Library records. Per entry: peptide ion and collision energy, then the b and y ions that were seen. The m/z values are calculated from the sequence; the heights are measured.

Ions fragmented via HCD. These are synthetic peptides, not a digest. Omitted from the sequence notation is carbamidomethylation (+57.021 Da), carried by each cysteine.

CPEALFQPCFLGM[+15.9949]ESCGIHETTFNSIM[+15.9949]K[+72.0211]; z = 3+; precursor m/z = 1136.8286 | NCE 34
110.071|70.75 "y1++"
827.397|99.51 "y6+"
1420.639|100.00 "b12+"

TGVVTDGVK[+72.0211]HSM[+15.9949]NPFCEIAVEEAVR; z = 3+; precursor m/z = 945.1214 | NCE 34
159.076|36.82 "b2+"
175.119|44.02 "y1+"
258.145|100.00 "b3+"
274.187|23.71 "y2+"
345.224|17.22 "y3+"
357.213|18.09 "b4+"
458.261|8.18 "b5+"
474.267|16.00 "y4+"
573.288|5.28 "b6+"
603.310|34.03 "y5+"
702.378|32.59 "y6+"
707.835|8.24 "b13++"
773.415|72.36 "y7+"
886.499|40.31 "y8+"
974.432|14.48 "b17++"
1015.542|30.79 "y9+"
1066.553|6.77 "b10+"
1330.123|4.94 "b24++"
1414.663|9.41 "b13+"

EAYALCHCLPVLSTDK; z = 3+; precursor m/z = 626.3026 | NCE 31
147.113|100.00 "y1+"
262.140|27.49 "y2+"
363.187|19.03 "y3+"
380.216|27.39 "y7++"
435.187|4.15 "b4+"
450.219|41.19 "y4+"
548.271|3.15 "b5+"
563.304|72.90 "y5+"
585.303|25.02 "y10++"
662.372|17.53 "y6+"
721.860|18.26 "y12++"
757.379|27.05 "y13++"
759.425|90.72 "y7+"
838.910|4.63 "y14++"
872.509|15.55 "y8+"
874.429|10.58 "y15++"
1005.392|9.29 "b8+"
1032.539|12.82 "y9+"
1118.476|2.14 "b9+"
1169.598|5.57 "y10+"
1329.629|0.76 "y11+"

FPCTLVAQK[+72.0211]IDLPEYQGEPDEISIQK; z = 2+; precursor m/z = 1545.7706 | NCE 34
275.171|16.70 "y2+"
388.255|15.80 "y3+"
475.287|54.93 "y4+"
717.414|19.63 "y6+"
929.494|100.00 "y8+"
1115.558|18.23 "y10+"
1632.775|29.86 "y14+"

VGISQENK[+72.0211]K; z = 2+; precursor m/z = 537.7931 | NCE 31
147.113|93.36 "y1+"
157.097|26.22 "b2+"
270.181|11.29 "b3+"
347.229|7.85 "y2+"
357.213|3.50 "b4+"
359.690|3.08 "y5++"
403.206|12.10 "y6++"
459.748|13.31 "y7++"
461.272|10.47 "y3+"
488.259|0.55 "y8++"
590.314|14.06 "y4+"
614.314|11.71 "b6+"
718.373|18.36 "y5+"
728.357|3.56 "b7+"
805.405|100.00 "y6+"
918.489|13.90 "y7+"
928.473|1.26 "b8+"
975.511|27.73 "y8+"

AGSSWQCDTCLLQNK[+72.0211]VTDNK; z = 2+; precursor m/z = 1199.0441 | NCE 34
129.066|12.04 "b2+"
147.113|21.63 "y1+"
261.156|62.94 "y2+"
376.183|25.56 "y3+"
477.230|100.00 "y4+"
489.209|15.84 "b5+"
576.299|48.85 "y5+"
617.268|8.62 "b6+"
776.415|32.01 "y6+"
890.458|47.34 "y7+"
1018.516|41.09 "y8+"
1131.600|37.74 "y9+"
1244.684|20.28 "y10+"

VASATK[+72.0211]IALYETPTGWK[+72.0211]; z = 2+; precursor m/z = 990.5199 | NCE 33
171.113|1.18 "b2+"
219.134|1.86 "y1+"
258.145|3.88 "b3+"
329.182|1.98 "b4+"
761.383|34.72 "y6+"
890.425|40.60 "y7+"
1053.489|93.99 "y8+"
1166.573|69.19 "y9+"
1237.610|100.00 "y10+"
1550.810|6.33 "y12+"

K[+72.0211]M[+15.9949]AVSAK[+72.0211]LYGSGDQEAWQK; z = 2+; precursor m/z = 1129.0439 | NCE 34
147.113|18.97 "y1+"
275.171|16.52 "y2+"
348.159|77.59 "b2+"
419.196|100.00 "b3+"
461.251|20.83 "y3+"
518.264|20.96 "b4+"
532.288|26.86 "y4+"
676.333|12.50 "b6+"
789.389|16.87 "y6+"
961.437|16.70 "y8+"
989.534|12.21 "b8+"
1105.491|65.09 "y10+"
1268.554|41.82 "y11+"
1381.638|36.35 "y12+"
1581.754|23.44 "y13+"
1739.823|13.04 "y15+"

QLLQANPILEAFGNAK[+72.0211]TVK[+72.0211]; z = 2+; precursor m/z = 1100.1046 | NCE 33
242.150|77.73 "b2+"
355.234|56.35 "b3+"
554.330|19.35 "b5+"
668.373|13.59 "b6+"
1208.616|57.86 "y10+"
1321.700|42.36 "y11+"
1531.837|100.00 "y13+"
1645.880|26.61 "y14+"
1716.917|21.20 "y15+"

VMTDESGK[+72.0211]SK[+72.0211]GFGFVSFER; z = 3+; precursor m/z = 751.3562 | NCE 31
175.119|33.08 "y1+"
226.119|1.92 "y3++"
231.116|23.44 "b2+"
304.162|11.98 "y2+"
332.164|8.41 "b3+"
392.703|0.50 "y6++"
451.230|6.57 "y3+"
460.705|1.41 "b8++"
538.262|51.17 "y4+"
576.233|6.67 "b5+"
623.317|1.62 "y10++"
637.330|61.18 "y5+"
663.265|5.23 "b6+"
720.287|2.84 "b7+"
766.891|2.03 "y12++"
784.399|26.90 "y6+"
841.420|100.00 "y7+"
857.903|1.62 "b15++"
901.419|0.98 "b16++"
920.403|4.63 "b8+"
988.489|21.15 "y8+"
1007.435|3.68 "b9+"
1011.476|5.98 "y17++"
1045.510|78.32 "y9+"
1207.551|0.72 "b10+"
1245.626|14.79 "y10+"
1264.573|3.39 "b11+"
1332.658|14.53 "y11+"
1676.828|1.13 "y14+"

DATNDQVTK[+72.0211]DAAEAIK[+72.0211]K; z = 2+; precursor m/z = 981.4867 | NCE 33
147.113|16.21 "y1+"
187.071|15.50 "b2+"
288.119|10.91 "b3+"
347.229|85.79 "y2+"
460.313|22.56 "y3+"
517.189|15.62 "b5+"
531.350|38.38 "y4+"
645.247|11.87 "b6+"
660.393|18.31 "y5+"
731.430|22.69 "y6+"
744.316|7.96 "b7+"
802.467|31.74 "y7+"
917.494|48.19 "y8+"
1117.610|33.62 "y9+"
1218.658|100.00 "y10+"
1317.726|36.67 "y11+"
1445.785|11.49 "y12+"
1560.812|7.20 "y13+"